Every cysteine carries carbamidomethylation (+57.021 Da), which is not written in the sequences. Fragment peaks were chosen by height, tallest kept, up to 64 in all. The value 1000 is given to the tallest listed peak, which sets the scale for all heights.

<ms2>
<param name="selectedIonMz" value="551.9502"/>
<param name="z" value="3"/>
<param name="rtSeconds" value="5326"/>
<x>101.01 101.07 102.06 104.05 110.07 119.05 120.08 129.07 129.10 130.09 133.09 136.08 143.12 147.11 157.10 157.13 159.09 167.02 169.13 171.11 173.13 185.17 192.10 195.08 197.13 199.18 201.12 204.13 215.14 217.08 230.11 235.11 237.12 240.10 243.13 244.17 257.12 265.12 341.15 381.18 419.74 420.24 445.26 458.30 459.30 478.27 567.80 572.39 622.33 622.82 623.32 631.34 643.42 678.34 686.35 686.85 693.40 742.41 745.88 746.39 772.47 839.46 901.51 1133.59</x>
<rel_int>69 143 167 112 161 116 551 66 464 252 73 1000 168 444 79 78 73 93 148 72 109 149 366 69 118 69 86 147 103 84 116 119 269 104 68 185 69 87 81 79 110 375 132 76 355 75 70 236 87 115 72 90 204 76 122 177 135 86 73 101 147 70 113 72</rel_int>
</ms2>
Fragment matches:
* 147.11 = y1
* 459.30 = y4
* 572.39 = y5
* 643.42 = y6
* 772.47 = y7
* 901.51 = y8
* 1133.59 = y10
* 631.34 = y11++
* 745.88 = y13++
* 265.12 = b2
* 129.10 = y1-H2O
* 130.09 = y1-NH3
* 622.33 = y11-H2O++
* 622.82 = y11-NH3++
* 686.35 = y12-H2O++
* 686.85 = y12-NH3++
* 237.12 = a2
* 101.07 = imm Q
* 102.06 = imm E
* 104.05 = imm M
* 136.08 = imm Y
Potential peptides:
1. YTQQTMEEALGRVK (0.99)
Elemental formula: C70H116N20O24S | Calculated mass: 1652.8192 Da | Precursor mass error: +5.8 ppm | Cleavages seen: 10 of 13 | Source protein: von Willebrand factor A domain-containing protein 5A (VWA5A, O00534) | Taxon: Homo sapiens | Neutral mass: 1652.829 Da

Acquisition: The biological material was derived from Homo sapiens. The peptides come from proteins digested with trypsin. For these spectra the fragmentation method was HCD.